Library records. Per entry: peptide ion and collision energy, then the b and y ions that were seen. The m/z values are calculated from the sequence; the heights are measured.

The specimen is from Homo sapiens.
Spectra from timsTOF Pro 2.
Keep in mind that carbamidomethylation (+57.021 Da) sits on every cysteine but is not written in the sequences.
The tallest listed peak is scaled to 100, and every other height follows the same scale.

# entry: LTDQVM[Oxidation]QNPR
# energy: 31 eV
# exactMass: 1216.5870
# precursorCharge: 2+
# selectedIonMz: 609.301
m/z 215.139, intensità 35 "b2"
m/z 272.172, intensità 35 "y2"
m/z 330.166, intensità 35 "b3"
m/z 386.215, intensità 40 "y3"
m/z 458.225, intensità 14 "b4"
m/z 514.273, intensità 79 "y4"
m/z 557.293, intensità 14 "b5"
m/z 661.309, intensità 100 "y5"
m/z 704.328, intensità 14 "b6"
m/z 760.377, intensità 28 "y6"
m/z 832.387, intensità 31 "b7"
m/z 888.436, intensità 39 "y7"
m/z 946.430, intensità 30 "b8"
m/z 1003.463, intensità 6 "y8"
m/z 1104.510, intensità 12 "y9"

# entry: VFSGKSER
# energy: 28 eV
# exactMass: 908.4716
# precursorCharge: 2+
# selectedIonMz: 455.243
m/z 304.162, intensità 9 "y2"
m/z 334.176, intensità 12 "b3"
m/z 391.194, intensità 16 "y3"
m/z 391.198, intensità 21 "b4"
m/z 519.289, intensità 9 "y4"
m/z 519.293, intensità 14 "b5"
m/z 576.310, intensità 38 "y5"
m/z 606.325, intensità 7 "b6"
m/z 663.342, intensità 100 "y6"
m/z 735.367, intensità 9 "b7"
m/z 810.410, intensità 41 "y7"

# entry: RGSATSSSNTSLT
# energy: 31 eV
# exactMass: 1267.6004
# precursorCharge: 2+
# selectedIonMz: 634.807
m/z 233.150, intensità 100 "y2"
m/z 473.247, intensità 72 "b5"
m/z 560.279, intensità 84 "b6"
m/z 622.304, intensità 43 "y6"
m/z 647.311, intensità 34 "b7"
m/z 734.343, intensità 43 "b8"
m/z 848.386, intensità 37 "b9"
m/z 949.433, intensità 68 "b10"
m/z 968.453, intensità 30 "y10"
m/z 1036.465, intensità 88 "b11"
m/z 1149.549, intensità 13 "b12"